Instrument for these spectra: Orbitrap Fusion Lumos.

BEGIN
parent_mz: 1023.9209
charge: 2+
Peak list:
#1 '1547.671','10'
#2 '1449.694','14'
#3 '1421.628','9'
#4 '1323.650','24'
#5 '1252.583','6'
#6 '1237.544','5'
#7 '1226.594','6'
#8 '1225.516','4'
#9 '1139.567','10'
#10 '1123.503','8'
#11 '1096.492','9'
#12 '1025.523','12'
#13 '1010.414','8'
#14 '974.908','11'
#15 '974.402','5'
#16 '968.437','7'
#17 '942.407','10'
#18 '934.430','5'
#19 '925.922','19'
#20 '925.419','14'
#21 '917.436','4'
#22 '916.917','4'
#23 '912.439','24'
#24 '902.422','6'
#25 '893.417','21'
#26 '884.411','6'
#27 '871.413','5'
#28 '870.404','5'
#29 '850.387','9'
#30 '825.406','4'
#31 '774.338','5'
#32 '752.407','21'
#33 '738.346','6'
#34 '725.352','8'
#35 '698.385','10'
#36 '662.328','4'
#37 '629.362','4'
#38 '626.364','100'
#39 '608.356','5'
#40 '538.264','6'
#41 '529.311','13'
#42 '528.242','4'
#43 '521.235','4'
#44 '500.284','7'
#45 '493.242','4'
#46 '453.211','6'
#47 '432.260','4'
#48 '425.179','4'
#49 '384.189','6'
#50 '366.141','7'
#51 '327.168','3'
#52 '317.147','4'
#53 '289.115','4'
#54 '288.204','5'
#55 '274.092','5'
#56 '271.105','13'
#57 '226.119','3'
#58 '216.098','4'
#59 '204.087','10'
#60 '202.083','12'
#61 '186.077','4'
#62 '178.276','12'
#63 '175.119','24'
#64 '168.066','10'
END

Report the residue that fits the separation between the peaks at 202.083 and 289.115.
The gap amounts to 87.032; the matching residue is serine (S) at residue mass 87.032.

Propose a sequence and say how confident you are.
NSSLGS[Phospho]PSNLC[Carbamidomethyl]GS[Phospho]PPGSIR - 98%

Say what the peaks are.
y1 +R	175.12
y2 +I	288.20
y4 +GS	432.26
y5 +P	529.31
y6 +P	626.36
y8 +GS[Phospho]	850.39
y9 +C[Carbamidomethyl]	1010.41
y10 +L	1123.50
y11 +N	1237.54
y13 +PS	1421.63
b2 +NS	202.08
b3 +S	289.12
y6-H2O	608.36
y8-H3PO4	752.41
y9-H3PO4	912.44
y10-H3PO4	1025.52
y11-H3PO4	1139.57
y12-H3PO4	1226.59
y13-H3PO4	1323.65
y13-H3PO4 2+	662.33
y15-H3PO4	1547.67
y15-H3PO4 2+	774.34
b3-H2O	271.11
b4-H2O	384.19
b6-H3PO4	528.24